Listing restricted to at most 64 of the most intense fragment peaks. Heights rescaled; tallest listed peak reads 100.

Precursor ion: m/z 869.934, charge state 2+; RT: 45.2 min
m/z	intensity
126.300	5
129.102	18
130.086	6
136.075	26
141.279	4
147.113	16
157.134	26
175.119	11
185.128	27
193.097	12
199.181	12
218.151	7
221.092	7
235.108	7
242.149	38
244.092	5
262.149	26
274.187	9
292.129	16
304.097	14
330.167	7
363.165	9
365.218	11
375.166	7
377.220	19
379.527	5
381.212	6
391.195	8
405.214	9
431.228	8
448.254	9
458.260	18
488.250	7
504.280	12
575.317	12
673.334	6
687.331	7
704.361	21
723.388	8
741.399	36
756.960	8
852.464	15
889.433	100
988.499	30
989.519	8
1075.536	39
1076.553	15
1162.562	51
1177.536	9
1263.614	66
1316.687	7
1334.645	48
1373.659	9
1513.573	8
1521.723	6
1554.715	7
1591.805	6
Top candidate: ALGYATSSVGQEALESR
Probability correct: 99%
Monoisotopic mass: 1737.8533 Da
Bond coverage: 14 of 16
Residues the ladder does not order: A1-L2, G10-Q11
What each peak is: imm Y at 136.08, a2 at 157.13, y1 at 175.12, b2 at 185.13, int(GY-CO) at 193.10, int(GY) at 221.09, int(YA) at 235.11, b3 at 242.15, y2 at 262.15, int(GYA) at 292.13, int(LES) at 330.17, a4 at 377.22, y3 at 391.20, b4 at 405.21, y4 at 504.28, y5 at 575.32, y6-NH3 at 687.33, y6 at 704.36, y8 at 889.43, y9 at 988.50, y10 at 1075.54, y11 at 1162.56, y12 at 1263.61, y13 at 1334.65, y15 at 1554.72

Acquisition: The analysed material came from Maribacter sp. MAR_2009_72. Sample details: strain: MAR_2009_72 (DSM 29384); material: cells; medium: HaHa_100V with 0.3 g/L casamino acids; treatment: galactose; dose: 2 g/L; time: harvest at OD600 0.25. The sample was digested using trypsin. MS2 spectra: HCD, acquired on Q Exactive HF.